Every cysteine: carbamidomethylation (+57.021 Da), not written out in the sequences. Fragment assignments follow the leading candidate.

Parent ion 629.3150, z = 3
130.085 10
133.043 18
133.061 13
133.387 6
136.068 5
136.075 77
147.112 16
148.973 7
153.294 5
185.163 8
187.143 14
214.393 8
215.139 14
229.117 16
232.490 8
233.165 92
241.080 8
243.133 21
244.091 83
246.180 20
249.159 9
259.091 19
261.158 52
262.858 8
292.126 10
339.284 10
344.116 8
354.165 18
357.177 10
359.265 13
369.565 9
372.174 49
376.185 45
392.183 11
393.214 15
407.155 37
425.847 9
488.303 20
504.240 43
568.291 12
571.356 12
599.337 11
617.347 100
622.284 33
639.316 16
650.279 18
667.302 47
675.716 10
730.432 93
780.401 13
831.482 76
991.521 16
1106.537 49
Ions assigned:
* 147.112 = y1+ +K
* 246.180 = y2+ +V
* 359.265 = y3+ +L
* 488.303 = y4+ +E
* 617.347 = y5+ +E
* 730.432 = y6+ +L
* 831.482 = y7+ +T
* 991.521 = y8+ +C
* 1106.537 = y9+ +D
* 261.158 = b2+ +FL
* 376.185 = b3+ +D
* 504.240 = b4+ +Q
* 667.302 = b5+ +Y
* 780.401 = b6+ +L
* 130.085 = y1-NH3+
* 599.337 = y5-H2O+
* 650.279 = b5-NH3+
* 233.165 = a2+
* 187.143 = int. TL-CO
* 215.139 = int. TL
* 229.117 = int. LD
* 241.080 = int. EE-H2O
* 243.133 = int. LE
* 244.091 = int. DQ
* 259.091 = int. EE
* 292.126 = int. QY
* 354.165 = int. LEE-H2O
* 357.177 = int. LDQ
* 372.174 = int. LEE
* 392.183 = int. YLD
* 407.155 = int. DQY
* 133.043 = immonium C(cam)
* 136.075 = immonium Y
Proposed peptides: {"FLDQYLDCTLEELVK": "99%"}
Elemental formula: C85H132N18O28S
Mass error: +2.8 ppm
Explained intensity: 84%
Cleavages seen: 13 of 14
Precursor neutral mass: 1884.923 Da

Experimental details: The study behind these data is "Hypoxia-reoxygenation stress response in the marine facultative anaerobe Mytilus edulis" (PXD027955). The material is from Mytilus edulis. The sample: material: digestive gland mitochondria; extract: phosphoprotein enrichment; treatment: hypoxia-reoxygenation (10 min anoxia, 15 min reoxygenation). The sample was digested using trypsin. Instrument used: Q Exactive.